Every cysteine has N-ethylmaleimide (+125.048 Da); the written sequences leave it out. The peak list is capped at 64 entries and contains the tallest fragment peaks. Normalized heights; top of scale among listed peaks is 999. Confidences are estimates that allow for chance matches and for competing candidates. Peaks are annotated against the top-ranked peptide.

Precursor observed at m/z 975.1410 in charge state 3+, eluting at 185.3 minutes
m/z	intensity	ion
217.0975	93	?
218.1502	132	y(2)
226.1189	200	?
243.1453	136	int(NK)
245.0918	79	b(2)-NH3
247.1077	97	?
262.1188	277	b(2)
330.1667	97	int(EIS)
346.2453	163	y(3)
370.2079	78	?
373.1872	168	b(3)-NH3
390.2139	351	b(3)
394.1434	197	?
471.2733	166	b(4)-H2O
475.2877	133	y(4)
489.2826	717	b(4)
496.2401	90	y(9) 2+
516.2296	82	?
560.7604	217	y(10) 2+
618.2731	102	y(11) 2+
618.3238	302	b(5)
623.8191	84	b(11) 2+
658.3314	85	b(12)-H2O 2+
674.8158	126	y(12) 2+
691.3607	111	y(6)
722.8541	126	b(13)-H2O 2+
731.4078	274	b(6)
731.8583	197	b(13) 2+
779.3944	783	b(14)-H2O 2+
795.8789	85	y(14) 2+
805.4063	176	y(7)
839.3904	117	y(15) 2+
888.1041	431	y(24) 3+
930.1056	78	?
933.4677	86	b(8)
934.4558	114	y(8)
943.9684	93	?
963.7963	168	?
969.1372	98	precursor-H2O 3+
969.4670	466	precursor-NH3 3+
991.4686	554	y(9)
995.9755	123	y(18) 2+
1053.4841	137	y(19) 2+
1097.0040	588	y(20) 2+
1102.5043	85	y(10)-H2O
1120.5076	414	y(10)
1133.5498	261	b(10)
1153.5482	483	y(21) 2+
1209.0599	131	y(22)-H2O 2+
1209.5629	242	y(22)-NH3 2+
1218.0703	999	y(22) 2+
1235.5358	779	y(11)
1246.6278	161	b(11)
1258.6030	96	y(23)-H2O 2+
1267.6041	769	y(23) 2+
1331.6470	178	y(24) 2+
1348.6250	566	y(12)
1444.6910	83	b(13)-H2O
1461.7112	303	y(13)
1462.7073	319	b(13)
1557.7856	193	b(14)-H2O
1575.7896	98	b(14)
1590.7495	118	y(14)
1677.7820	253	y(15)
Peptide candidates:
1. FNKVEISDEALSELLDEGENSEEKAK | very high
Modified residues: none | Elemental formula: C124H199N31O50 | Calculated mass: 2922.3982 Da | Mass error: +1.0 ppm | Explained intensity: 93% | Cleavages seen: 21 of 25 | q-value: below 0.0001 | Protein: Organic cation transporter-like protein (Orct2, Q95R48) | Protein positions: 290-315 | Organism: Drosophila melanogaster | Stretches of unproven order: F1-N2, E9-A10, S21-E22, A25-K26

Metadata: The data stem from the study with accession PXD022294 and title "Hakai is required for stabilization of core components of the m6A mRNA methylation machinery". Organism(s): Drosophila melanogaster. Sample details: strain: S2R+; material: cells; genotype: control knockdown (lacZ dsRNA). Digest: trypsin. Mass spectrometer: Q Exactive Plus. Fragmentation method: HCD.